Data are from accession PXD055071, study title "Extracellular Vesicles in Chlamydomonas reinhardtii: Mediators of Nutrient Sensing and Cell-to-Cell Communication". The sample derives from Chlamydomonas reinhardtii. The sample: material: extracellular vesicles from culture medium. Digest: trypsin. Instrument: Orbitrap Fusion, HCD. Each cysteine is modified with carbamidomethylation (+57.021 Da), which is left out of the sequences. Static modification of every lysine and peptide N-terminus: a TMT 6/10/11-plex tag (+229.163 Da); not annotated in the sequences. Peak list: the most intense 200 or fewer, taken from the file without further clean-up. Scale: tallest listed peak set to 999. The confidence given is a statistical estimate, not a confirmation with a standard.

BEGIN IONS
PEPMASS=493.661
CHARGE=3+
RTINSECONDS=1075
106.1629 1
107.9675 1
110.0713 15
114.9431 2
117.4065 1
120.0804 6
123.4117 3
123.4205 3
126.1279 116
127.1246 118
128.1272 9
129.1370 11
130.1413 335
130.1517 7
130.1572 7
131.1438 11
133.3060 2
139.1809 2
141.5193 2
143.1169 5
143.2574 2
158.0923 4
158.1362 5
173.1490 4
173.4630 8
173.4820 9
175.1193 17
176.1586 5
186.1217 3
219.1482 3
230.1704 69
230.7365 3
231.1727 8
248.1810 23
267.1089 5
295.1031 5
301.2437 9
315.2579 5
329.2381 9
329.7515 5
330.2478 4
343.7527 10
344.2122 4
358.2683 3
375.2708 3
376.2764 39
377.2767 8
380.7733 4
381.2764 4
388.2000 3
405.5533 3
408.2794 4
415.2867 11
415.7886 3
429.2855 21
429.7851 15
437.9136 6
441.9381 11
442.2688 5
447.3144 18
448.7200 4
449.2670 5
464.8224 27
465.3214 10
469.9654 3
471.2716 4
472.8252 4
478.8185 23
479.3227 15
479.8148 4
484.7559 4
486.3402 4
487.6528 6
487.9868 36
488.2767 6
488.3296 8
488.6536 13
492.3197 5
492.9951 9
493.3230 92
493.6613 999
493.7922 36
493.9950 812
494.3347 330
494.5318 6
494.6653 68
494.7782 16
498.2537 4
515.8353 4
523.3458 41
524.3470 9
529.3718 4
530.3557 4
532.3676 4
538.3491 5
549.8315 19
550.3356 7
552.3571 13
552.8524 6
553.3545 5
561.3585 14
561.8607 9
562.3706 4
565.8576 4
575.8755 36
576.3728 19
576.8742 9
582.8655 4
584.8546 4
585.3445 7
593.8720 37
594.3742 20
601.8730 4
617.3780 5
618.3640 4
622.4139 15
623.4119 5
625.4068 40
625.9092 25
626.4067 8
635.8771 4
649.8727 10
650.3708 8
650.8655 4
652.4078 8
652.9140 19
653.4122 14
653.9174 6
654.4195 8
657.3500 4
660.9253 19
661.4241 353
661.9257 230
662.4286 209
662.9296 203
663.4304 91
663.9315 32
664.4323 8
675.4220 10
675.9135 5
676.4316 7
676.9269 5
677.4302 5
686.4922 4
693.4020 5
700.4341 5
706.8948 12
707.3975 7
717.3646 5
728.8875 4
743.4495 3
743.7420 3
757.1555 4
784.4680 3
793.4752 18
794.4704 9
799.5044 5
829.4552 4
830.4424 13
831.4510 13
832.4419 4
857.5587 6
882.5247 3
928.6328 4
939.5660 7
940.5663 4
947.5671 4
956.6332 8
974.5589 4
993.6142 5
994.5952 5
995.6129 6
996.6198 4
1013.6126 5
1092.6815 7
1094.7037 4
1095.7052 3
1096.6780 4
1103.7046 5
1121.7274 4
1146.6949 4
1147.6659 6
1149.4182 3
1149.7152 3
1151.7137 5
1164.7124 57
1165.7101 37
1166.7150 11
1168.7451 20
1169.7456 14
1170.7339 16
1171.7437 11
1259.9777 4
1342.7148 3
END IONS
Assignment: VKGNVFK
Conf.: 95%
Modifications: only the fixed ones; Calculated monoisotopic mass: 1477.9589 Da; Intensity explained: 51%; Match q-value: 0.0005; Protein's organism: Chlamydomonas reinhardtii; Order not fixed by the main ion series: G3-N4
Peak annotations: 493.66 -> parent^3, 494.00 -> parent^3 iso1, 130.14 -> tag reporter, 127.12 -> tag reporter, 126.13 -> tag reporter, 230.17 -> whole tag, 523.35 -> y2, 376.28 -> y1, 487.99 -> parent-NH3^3, 575.88 -> y6^2, 478.82 -> b5^2, 429.29 -> b4^2, 576.37 -> y6^2 iso1, 793.48 -> y5, 429.79 -> b4^2 iso1, 622.41 -> y3, 479.32 -> b5^2 iso1, 552.36 -> b6^2, 131.14 -> tag reporter, 129.14 -> tag reporter, 343.75 -> b2^2, 576.87 -> y6^2 iso2, 128.13 -> tag reporter, 301.24 -> a1, 524.35 -> y2 iso1, 329.24 -> b1, 956.63 -> b5, 377.28 -> y1 iso1, 231.17 -> whole tag iso1, 857.56 -> b4, 120.08 -> Imm-F, 487.65 -> parent-H2O^3, 623.41 -> y3 iso1, 1103.70 -> b6, 928.63 -> a5, 686.49 -> b2, 358.27 -> y1-H2O